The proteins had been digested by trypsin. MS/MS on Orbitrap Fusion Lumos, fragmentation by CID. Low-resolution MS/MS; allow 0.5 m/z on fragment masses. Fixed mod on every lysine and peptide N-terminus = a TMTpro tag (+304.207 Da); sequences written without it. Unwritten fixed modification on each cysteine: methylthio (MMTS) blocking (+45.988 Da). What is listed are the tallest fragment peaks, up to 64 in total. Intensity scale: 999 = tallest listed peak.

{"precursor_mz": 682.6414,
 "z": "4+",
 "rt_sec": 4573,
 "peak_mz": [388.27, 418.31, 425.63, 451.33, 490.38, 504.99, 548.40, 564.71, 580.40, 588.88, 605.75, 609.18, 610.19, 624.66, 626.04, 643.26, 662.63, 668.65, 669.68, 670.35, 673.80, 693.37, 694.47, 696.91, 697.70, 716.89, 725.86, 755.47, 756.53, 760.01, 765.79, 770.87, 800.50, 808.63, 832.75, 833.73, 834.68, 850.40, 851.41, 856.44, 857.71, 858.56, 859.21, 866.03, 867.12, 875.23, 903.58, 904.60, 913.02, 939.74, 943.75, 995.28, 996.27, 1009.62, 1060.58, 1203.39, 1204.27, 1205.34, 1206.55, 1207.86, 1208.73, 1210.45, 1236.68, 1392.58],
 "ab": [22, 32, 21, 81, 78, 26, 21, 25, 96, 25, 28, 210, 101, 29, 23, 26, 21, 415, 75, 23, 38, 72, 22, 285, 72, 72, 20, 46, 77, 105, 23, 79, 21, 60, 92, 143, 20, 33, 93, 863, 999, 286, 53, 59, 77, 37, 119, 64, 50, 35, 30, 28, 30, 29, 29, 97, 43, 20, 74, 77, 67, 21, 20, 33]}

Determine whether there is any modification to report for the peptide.
No, none to report.

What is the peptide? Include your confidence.
LKECCDKPLLEK (prob. 99%)

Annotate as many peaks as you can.
b1 at 418.31, y1 at 451.33, y2 at 580.40, b7(3+) at 609.18, y6(2+) at 668.65, y3 at 693.37, y3 iso1 at 694.47, b6(2+) at 696.91, b11(3+) at 760.01, y8(2+) at 800.50, b2-18 at 832.75, b2-17 at 833.73, b2-17 iso1 at 834.68, y9(2+) at 875.23, y5 at 903.58, y5 iso1 at 904.60, b7(2+) at 913.02, y10(2+) at 939.74, b6 at 1392.58